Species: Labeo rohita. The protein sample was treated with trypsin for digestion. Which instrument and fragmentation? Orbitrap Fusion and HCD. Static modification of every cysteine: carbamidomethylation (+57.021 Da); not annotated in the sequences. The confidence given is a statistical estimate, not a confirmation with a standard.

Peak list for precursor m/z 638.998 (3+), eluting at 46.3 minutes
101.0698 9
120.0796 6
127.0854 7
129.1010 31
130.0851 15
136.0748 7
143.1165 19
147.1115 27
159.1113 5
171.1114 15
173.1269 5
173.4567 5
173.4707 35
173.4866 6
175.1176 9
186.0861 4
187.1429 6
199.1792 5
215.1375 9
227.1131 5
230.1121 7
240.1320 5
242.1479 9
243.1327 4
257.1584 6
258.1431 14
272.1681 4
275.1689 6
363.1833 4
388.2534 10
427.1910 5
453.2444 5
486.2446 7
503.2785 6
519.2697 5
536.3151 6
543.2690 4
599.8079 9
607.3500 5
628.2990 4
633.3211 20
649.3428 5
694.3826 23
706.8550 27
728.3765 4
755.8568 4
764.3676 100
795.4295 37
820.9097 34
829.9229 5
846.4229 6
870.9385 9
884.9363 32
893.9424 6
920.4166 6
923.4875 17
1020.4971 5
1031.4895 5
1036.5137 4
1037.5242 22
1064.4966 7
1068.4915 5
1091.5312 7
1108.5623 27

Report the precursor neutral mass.
Computed: 1913.972 Da. Method: (m/z − 1.00728) × 3.

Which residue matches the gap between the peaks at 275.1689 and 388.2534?
The interval measures 113.0845 and matches leucine or isoleucine (L/I), residue mass 113.0841.

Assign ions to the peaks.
{"101.07": "imm Q", "129.10": "y1-18", "130.09": "y1-17", "147.11": "y1", "227.11": "b2-17", "242.15": "int. LQ", "257.16": "y2-18", "258.14": "y2-17", "275.17": "y2", "388.25": "y3", "486.24": "b8^2+", "503.28": "y4", "543.27": "b9^2+", "599.81": "b10^2+", "633.32": "parent-17^3+", "649.34": "b11^2+", "706.86": "b12^2+", "755.86": "b13-17^2+", "764.37": "b13^2+", "820.91": "b14^2+", "884.94": "b15^2+", "1068.49": "b9-17"}

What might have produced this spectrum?
- SRVEVERDNLVDDLQK (confidence 99%)

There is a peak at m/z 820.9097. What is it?
m/z 820.9097 is assigned as b14^2+, that is, the first 14 residues (SRVEVERDNLVDDL), charge 2+.

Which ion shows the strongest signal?
The m/z 764.3676 peak is b13^2+, meaning the first 13 residues (SRVEVERDNLVDD), charge 2+.

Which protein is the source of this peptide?
Desmin (H4Q32_011882, A0ABQ8MKH9), residues 175 to 190 (other genes whose proteins hold it: 1).

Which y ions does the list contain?
y1, y2, y3 and y4.